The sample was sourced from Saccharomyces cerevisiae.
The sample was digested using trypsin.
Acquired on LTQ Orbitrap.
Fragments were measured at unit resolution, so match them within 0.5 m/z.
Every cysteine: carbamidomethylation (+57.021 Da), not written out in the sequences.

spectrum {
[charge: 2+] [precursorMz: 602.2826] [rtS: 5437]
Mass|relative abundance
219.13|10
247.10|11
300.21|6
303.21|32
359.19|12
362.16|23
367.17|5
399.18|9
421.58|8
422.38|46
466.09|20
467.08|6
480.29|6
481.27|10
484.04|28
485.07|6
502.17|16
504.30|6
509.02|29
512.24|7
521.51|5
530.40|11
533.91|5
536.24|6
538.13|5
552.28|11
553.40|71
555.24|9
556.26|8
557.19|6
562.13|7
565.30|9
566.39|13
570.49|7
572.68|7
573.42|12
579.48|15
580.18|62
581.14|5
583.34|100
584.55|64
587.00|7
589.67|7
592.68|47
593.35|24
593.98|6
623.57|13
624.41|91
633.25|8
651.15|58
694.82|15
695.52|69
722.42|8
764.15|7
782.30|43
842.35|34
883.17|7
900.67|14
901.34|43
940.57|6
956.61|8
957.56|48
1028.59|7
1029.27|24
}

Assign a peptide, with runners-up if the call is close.
DMDFAAMLQR[Label:13C(6)] [0.99]

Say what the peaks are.
219.13: a(2), 247.10: b(2), 362.16: b(3), 422.38: y(3), 481.27: a(4), 509.02: b(4), 552.28: a(5), 553.40: y(4), 562.13: b(5)-H2O, 580.18: b(5), 581.14: b(5) iso1, 593.35: parent-H2O(2+), 624.41: y(5), 633.25: b(6)-H2O, 651.15: b(6), 695.52: y(6), 782.30: b(7), 842.35: y(7), 940.57: y(8)-NH3, 957.56: y(8)

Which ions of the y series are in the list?
y3, y4, y5, y6, y7 and y8.

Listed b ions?
b2, b3, b4, b5, b6 and b7.

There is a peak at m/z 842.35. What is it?
That's y(7) at m/z 842.35, in other words the last 7 residues (FAAMLQR), charge 1+.